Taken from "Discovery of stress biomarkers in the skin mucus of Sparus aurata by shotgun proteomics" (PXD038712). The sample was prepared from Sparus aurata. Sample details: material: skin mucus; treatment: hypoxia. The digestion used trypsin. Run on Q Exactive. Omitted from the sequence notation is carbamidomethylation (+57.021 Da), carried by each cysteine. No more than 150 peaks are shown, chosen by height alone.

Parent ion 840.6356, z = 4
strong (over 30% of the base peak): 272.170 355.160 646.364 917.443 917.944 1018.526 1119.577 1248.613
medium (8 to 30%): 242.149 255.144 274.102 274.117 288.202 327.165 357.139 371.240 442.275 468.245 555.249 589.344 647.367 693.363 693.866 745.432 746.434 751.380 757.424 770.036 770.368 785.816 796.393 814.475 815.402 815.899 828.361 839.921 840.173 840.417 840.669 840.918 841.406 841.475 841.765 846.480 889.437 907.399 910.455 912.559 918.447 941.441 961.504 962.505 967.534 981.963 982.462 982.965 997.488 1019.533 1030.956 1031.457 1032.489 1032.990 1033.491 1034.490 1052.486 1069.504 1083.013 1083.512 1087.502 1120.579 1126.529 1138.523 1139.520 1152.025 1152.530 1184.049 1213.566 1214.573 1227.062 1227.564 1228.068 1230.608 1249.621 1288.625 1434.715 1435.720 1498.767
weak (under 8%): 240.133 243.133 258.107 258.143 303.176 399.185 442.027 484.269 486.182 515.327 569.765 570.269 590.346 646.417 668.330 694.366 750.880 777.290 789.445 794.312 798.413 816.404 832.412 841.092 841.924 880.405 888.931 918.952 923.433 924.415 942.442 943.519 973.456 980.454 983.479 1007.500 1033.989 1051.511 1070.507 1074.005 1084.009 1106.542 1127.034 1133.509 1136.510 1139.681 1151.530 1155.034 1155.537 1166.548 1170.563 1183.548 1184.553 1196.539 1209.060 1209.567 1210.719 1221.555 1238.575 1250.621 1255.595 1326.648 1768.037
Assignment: VNGCYEALSGGSTTEGFEDFTGGIAERHELR (confidence 99%)
Modified residues: only the fixed ones; Molecular formula: C142H215N41O52S; Mass error: -0.8 ppm; Matched intensity: 27%; Bond coverage: 14 of 30; Protein match: Calpain-2 catalytic subunit (LOC115597147, A0A671YMV5); Taxon: Sparus aurata; Observed mass: 3358.513 Da; Residues whose order the peaks leave open: V1-A7, F20-E29, L30-R31
Annotation:
y2: 288.202
y12^2+: 693.363
y12^2+ iso1: 693.866
y12^2+ iso2: 694.366
y13^2+: 750.880
b7-NH3: 777.290
b7: 794.312
y14^2+: 815.402
y14^2+ iso1: 815.899
y14^2+ iso2: 816.404
y15^2+: 888.931
y15^2+ iso1: 889.437
b8: 907.399
y16^2+: 917.443
y16^2+ iso1: 917.944
y16^2+ iso2: 918.447
y16^2+ iso3: 918.952
y17-NH3^2+: 973.456
y17^2+: 981.963
y17^2+ iso1: 982.462
y17^2+ iso2: 982.965
y18^2+: 1032.489
y18^2+ iso1: 1032.990
y18^2+ iso2: 1033.491
y18^2+ iso3: 1033.989
y19-H2O^2+: 1074.005
y19^2+: 1083.013
y19^2+ iso1: 1083.512
y19^2+ iso2: 1084.009
y20^2+: 1126.529
y20^2+ iso1: 1127.034
y21^2+: 1155.034
y21^2+ iso1: 1155.537
y22^2+: 1183.548
y22^2+ iso1: 1184.049
y22^2+ iso2: 1184.553
y23^2+: 1227.062
y23^2+ iso1: 1227.564
y23^2+ iso2: 1228.068